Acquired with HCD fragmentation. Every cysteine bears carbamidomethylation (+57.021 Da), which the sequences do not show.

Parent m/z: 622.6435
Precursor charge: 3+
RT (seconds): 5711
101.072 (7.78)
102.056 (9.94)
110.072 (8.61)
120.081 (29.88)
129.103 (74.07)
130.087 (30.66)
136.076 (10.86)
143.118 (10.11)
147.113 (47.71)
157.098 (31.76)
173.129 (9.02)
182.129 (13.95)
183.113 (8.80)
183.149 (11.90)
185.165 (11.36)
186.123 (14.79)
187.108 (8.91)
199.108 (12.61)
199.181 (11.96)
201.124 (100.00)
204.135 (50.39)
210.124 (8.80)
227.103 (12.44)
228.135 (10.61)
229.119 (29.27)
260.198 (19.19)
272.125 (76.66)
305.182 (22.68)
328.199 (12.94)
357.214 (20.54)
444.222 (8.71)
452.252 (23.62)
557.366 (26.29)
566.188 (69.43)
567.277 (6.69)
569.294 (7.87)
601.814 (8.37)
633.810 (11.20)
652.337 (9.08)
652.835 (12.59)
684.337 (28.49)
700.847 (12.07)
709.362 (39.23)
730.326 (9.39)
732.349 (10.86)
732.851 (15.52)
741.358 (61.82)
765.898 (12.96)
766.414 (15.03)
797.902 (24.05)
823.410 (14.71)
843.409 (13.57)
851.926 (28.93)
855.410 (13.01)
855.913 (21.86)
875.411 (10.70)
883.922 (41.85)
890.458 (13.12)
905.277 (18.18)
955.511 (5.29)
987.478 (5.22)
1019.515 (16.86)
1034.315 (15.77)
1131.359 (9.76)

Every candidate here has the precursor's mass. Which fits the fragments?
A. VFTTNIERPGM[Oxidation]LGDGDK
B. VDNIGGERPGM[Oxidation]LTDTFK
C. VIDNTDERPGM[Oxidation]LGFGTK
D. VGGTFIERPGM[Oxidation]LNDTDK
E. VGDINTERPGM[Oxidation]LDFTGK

Answer: E

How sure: 99%
Fragment matches:
int(DI-CO) 201.124
b3 272.125
a2 129.103
y13++ 741.358
y2 204.135
y1 147.113
y16++ 883.922
y13-CH4SO++ 709.362
b2 157.098
y1-NH3 130.087
Imm-F 120.081
int(DI) 229.119
y16-CH4SO++ 851.926
y12++ 684.337
y14++ 797.902
y4 452.252
y3 305.182
y15++ isotope 855.913
y13-NH3++ 732.851
y2-H2O 186.123
y15-CH4SO++ 823.410
y15++ 855.410
y14-CH4SO++ 765.898
y12-CH4SO++ isotope 652.835
y11++ 633.810
y13-H2O++ 732.349
y16-NH3++ 875.411
int(IN) 228.135
Imm-E 102.056
y12-CH4SO++ 652.337
y2-NH3 187.108
y11-CH4SO++ 601.814
y10++ 569.294
y5 567.277